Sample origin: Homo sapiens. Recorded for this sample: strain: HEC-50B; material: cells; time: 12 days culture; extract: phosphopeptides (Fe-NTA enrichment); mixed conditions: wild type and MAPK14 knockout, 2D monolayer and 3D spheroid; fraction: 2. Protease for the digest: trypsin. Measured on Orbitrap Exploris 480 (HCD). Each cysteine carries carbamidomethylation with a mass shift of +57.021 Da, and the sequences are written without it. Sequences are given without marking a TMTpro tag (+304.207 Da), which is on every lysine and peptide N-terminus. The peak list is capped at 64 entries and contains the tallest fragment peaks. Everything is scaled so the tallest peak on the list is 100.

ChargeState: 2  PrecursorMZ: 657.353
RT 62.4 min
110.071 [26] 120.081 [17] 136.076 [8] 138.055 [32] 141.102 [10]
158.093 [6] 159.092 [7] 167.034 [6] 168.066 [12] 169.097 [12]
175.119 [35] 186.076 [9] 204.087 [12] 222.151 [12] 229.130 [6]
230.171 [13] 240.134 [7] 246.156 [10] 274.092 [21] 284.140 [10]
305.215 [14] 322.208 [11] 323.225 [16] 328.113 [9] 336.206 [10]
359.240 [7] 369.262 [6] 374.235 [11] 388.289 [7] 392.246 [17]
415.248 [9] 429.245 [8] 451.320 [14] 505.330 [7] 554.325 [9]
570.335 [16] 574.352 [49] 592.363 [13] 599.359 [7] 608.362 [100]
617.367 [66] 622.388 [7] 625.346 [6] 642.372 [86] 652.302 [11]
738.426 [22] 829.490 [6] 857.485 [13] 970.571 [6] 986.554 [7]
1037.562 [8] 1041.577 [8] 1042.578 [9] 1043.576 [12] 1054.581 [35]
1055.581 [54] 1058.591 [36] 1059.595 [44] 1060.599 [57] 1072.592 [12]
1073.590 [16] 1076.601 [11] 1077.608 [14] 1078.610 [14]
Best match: SIS(+79.97)PWLAR (0.99)
Modifications: phosphorylation on S3 | Intensity explained: 32% | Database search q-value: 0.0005 | From protein: Zinc finger and BTB domain-containing protein 46 (ZBTB46, Q86UZ6) | Species: Homo sapiens | Observed mass: 1312.691 Da | Stretches of unproven order: P4-W5
What each peak is: y1 at 175.119; y2 at 246.156; y3 at 359.240; y5 at 642.372; b1 at 392.246; b2 at 505.330; y1-NH3 at 158.093; y2-NH3 at 229.130; y5-NH3 at 625.346; b3-H3PO4 at 574.352; b5-H3PO4 at 857.485; b6-H3PO4 at 970.571; prec-H3PO4(2+) at 608.362; imm W at 159.092; tag ion at 305.215